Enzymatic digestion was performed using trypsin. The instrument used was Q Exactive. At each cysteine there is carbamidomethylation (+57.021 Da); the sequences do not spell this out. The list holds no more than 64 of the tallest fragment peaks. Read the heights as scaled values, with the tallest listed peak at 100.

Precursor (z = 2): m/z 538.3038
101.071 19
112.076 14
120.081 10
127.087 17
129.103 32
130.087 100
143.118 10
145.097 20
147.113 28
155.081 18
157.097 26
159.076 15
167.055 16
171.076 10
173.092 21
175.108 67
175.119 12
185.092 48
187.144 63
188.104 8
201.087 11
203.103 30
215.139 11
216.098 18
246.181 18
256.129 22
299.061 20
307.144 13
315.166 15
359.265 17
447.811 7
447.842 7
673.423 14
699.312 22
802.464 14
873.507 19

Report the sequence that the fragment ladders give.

Precursor: m/z 538.3038; charge: 2+; neutral mass: 1074.593 Da.

The y series goes from the C-terminus, and its starting value is water plus a proton (19.018):
y1 147.113: +128.095 = K
y2 246.181: +99.068 = V
y3 359.265: +113.084 = L/I
y? 673.423: +314.158 = a gap (could be K + W, in either order)
y? 802.464: +129.041 = E
y? 873.507: +71.043 = A
Delta mass, final y ion to intact peptide (MH+): 202.09 = a gap (could be A + M, or T + T, in either order)

Putting the steps together: [202.09 Da]AE[314.158 Da]LVK. This is not a full sequence. Mass does not tell L from I, so L stands for either.

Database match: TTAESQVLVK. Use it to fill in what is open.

202.09 = TT (calculated 202.095)
314.158 = SQV (calculated 314.159)
The peptide's calculated mass is 1074.592 Da.

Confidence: near certain
Peak assignments:
Q immonium: 101.071
y1-H2O+: 129.103
y1-NH3+: 130.087
TA-CO internal: 145.097
y1+: 147.113
TA-H2O internal: 155.081
TA internal: 173.092
a2+: 175.108
b2-H2O+: 185.092
SQ-CO internal: 188.104
AE internal: 201.087
b2+: 203.103
SQ internal: 216.098
y2+: 246.181
b3-H2O+: 256.129
SQV internal: 315.166
y3+: 359.265
y6+: 673.423
y7+: 802.464
y8+: 873.507